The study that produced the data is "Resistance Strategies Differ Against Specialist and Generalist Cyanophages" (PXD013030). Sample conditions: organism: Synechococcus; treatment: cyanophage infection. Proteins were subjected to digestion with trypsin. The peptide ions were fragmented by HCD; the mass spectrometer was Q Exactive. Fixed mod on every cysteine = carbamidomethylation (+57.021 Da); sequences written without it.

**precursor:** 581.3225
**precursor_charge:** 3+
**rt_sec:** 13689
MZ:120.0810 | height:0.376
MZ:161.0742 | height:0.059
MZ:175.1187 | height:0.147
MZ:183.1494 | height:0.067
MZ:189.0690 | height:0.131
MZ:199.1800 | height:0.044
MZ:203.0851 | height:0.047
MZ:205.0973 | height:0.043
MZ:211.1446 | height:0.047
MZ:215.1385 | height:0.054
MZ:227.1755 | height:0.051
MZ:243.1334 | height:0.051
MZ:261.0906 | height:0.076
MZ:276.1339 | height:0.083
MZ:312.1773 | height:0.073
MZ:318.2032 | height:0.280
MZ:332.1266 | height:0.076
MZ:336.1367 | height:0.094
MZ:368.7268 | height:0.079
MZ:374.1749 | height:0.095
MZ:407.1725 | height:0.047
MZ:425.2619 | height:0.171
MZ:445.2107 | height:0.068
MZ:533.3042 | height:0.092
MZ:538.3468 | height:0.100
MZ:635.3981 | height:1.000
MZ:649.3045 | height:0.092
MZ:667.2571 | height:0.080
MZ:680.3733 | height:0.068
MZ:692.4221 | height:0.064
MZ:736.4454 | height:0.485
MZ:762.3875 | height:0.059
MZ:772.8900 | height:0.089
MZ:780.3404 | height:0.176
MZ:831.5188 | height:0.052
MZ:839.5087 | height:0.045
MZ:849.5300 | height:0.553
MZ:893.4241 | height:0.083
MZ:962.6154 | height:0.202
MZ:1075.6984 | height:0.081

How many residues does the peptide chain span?
Number of residues: 15.

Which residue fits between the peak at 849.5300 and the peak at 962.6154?
The difference is 113.0854, which corresponds to leucine or isoleucine (L/I), residue mass 113.0841.

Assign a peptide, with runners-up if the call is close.
MGFAMELILTPIIHR
Chance of being right: 99%
Alternatives: none

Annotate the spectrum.
y1: 175.1187
y2: 312.1773
y3: 425.2619
y4: 538.3468
y5: 635.3981
y5++: 318.2032
y6: 736.4454
y6++: 368.7268
y7: 849.5300
y8: 962.6154
y9: 1075.6984
b2: 189.0690
b3: 336.1367
b4: 407.1725
b6: 667.2571
b7: 780.3404
b8: 893.4241
y7-H2O: 831.5188
a2: 161.0742
PI-CO internal: 183.1494
LI-CO internal: 199.1800
AM internal: 203.0851
GF internal: 205.0973
PI internal: 211.1446
LT internal: 215.1385
LI internal: 227.1755
EL internal: 243.1334
ME internal: 261.0906
GFA internal: 276.1339
AME internal: 332.1266
MEL internal: 374.1749
AMEL internal: 445.2107
imm F: 120.0810

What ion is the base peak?
The peak at m/z 635.3981 comes from y5, that is, the last 5 residues (PIIHR), charge 1+.

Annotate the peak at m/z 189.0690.
The ion at m/z 189.0690 is b2, corresponding to the first 2 residues (MG), charge 1+.